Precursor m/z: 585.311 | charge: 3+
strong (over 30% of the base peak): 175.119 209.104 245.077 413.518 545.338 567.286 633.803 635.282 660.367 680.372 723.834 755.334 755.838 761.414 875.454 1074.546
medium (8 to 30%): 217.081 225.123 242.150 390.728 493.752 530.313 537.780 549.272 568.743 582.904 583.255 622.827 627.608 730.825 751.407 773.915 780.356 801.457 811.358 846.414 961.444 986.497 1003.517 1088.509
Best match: HALSSALAQNTDLKER
Confidence: very high, 99%
Mods: none; Theoretical neutral mass: 1752.9119 Da; Share of listed intensity explained: 55%; Cleavages seen: 9 of 15; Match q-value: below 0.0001
Marked peaks: y1 175.119; b2 209.104; int. TD 217.081; y8-17(2+) 493.752; y9(2+) 537.780; y4 545.338; b6-18 549.272; b6 567.286; y5 660.367; b7 680.372; b8 751.407; y6 761.414; y7 875.454; y8-17 986.497; y8 1003.517; y9 1074.546

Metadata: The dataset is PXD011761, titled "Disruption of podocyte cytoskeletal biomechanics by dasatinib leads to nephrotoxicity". The sample derives from Mus musculus. Sample conditions: strain: conditionally immortalized mouse podocyte line; material: differentiated podocytes (cultured cells); treatment: dasatinib; dose: 2 µM; time: 1 h treatment; extract: phosphotyrosine immunoprecipitation, in-gel trypsin digest. Peptides were generated by digestion with trypsin. The mass spectrometer was Q Exactive.